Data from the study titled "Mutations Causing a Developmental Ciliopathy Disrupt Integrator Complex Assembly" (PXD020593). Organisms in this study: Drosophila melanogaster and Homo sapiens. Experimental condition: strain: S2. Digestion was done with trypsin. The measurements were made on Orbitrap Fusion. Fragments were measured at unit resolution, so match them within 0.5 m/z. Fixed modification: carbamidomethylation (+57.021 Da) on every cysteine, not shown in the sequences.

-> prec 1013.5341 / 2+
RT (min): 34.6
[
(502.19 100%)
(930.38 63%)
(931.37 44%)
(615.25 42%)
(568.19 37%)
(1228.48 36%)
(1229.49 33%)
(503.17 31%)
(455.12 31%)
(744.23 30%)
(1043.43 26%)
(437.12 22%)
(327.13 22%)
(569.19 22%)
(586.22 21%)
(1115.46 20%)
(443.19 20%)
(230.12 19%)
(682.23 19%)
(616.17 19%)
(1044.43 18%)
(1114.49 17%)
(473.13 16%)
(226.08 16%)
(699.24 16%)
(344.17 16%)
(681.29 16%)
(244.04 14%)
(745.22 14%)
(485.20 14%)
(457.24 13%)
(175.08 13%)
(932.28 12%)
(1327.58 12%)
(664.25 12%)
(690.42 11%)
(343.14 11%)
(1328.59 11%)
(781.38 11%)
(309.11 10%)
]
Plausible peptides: {"ENTQLLVNAIWELPTER": "99%"}
Calculated monoisotopic mass: 2025.0531 Da | Share of listed intensity explained: 81% | Residues the ladder does not order: E1-N2, T3-Q4, P14-E16
Fragment matches: 502.19 = y4+, 930.38 = y7+, 931.37 = y7+ iso1, 615.25 = y5+, 568.19 = b5-H2O+, 1228.48 = y10+, 1229.49 = y10+ iso1, 503.17 = y4+ iso1, 455.12 = b4-H2O+, 744.23 = y6+, 1043.43 = y8+, 327.13 = b3-H2O+, 586.22 = b5+, 682.23 = b6-NH3+, 616.17 = y5+ iso1, 1044.43 = y8+ iso1, 1114.49 = y9+, 473.13 = b4+, 226.08 = b2-H2O+, 699.24 = b6+, 681.29 = b6-H2O+, 244.04 = b2+, 745.22 = y6+ iso1, 485.20 = y4-NH3+, 175.08 = y1+, 1327.58 = y11+, 664.25 = y11++, 1328.59 = y11+ iso1, 781.38 = b7-NH3+